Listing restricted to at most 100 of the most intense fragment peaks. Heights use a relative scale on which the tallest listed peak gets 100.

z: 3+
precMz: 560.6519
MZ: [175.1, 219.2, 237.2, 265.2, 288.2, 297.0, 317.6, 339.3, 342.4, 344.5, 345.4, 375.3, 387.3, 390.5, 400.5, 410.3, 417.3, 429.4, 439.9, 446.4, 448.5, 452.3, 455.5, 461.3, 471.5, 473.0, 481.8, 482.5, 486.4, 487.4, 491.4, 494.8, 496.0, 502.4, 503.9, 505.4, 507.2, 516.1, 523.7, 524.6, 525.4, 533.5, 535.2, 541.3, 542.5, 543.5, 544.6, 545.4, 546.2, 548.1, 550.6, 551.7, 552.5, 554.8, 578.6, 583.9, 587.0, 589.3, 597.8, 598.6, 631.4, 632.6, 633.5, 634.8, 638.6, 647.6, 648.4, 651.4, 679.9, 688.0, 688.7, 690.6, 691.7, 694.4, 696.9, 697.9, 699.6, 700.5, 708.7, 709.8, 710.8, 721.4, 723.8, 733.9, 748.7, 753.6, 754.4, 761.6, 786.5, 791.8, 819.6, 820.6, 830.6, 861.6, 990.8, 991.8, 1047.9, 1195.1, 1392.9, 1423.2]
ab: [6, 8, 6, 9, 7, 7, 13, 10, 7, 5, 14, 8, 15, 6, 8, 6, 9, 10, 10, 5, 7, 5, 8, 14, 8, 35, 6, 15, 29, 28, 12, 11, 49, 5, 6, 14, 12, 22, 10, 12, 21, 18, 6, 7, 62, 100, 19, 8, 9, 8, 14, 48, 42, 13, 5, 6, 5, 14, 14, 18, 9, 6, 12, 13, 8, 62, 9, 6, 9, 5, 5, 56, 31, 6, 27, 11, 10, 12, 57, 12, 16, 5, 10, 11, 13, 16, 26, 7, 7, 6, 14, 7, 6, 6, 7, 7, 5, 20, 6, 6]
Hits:
1. YTPLSSVLEGFVVLR (confidence 0.99)
Calculated monoisotopic mass: 1678.9294 Da | Error: +2.7 ppm | Neutral mass: 1678.934 Da | Order not fixed by the main ion series: Y1-T2, P3-L8
Assignments:
y1	175.1
y2	288.2
y3	387.3
y4	486.4
y5	633.5
y5(2+)	317.6
y6	690.6
y7	819.6
y13(2+)	708.7
b2	265.2
b8	861.6
b9	990.8
b9(2+)	496.0
b10(2+)	524.6
b11(2+)	597.8
b12(2+)	647.6
b13	1392.9
b13(2+)	696.9
b14(2+)	753.6
y13-18(2+)	699.6
b6-18	631.4
b12-18(2+)	638.6
b13-18(2+)	688.0
a2	237.2
p-18(3+)	554.8
y6 13C	691.7
y7 13C	820.6

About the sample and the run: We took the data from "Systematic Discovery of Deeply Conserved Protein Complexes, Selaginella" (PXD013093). The specimen is from Selaginella moellendorffii. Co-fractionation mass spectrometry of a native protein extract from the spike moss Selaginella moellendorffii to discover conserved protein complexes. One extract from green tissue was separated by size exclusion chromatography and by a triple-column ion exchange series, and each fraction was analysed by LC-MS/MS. Sample conditions: run type: fraction series; material: green tissue; extract: native protein extract, size exclusion chromatography; fraction: SEC fraction 06. Proteins were digested with trypsin. Instrument: Orbitrap Fusion Lumos. Fragment m/z values are accurate only to about 0.5.